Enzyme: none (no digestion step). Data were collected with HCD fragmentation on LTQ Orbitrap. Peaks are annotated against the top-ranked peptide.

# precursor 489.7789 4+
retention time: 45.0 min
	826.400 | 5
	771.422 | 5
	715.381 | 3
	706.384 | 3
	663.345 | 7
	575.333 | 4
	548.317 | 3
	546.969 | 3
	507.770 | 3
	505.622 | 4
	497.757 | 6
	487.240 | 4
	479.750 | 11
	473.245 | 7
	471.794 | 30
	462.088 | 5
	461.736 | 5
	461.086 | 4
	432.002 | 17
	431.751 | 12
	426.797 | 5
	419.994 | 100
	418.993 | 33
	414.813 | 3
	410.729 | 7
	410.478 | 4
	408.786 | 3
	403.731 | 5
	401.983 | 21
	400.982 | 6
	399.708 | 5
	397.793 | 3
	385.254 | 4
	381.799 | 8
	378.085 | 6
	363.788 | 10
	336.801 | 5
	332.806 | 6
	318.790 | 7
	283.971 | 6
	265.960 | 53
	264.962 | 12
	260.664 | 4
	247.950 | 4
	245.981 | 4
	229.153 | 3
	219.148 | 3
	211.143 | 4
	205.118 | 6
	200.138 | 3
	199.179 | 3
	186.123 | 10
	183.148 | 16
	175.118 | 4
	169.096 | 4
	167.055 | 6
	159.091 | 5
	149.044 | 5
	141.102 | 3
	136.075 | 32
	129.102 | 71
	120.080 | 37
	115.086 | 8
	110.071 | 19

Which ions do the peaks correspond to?
y_2 205.118
b_2 186.123
b_4 385.254
b_5 548.317
b_6 663.345
b_7 826.400
b_8^2 487.240
b_13^2 771.422
b_14^3 546.969
b_2-17 169.096
immonium F 120.080
immonium Y 136.075

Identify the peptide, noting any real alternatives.
1. GKKAYDYFQAKKIPIVS [99%]

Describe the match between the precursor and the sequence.
Calculation gives m/z 489.7793, hence an error of -0.8 ppm.

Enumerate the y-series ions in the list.
y2.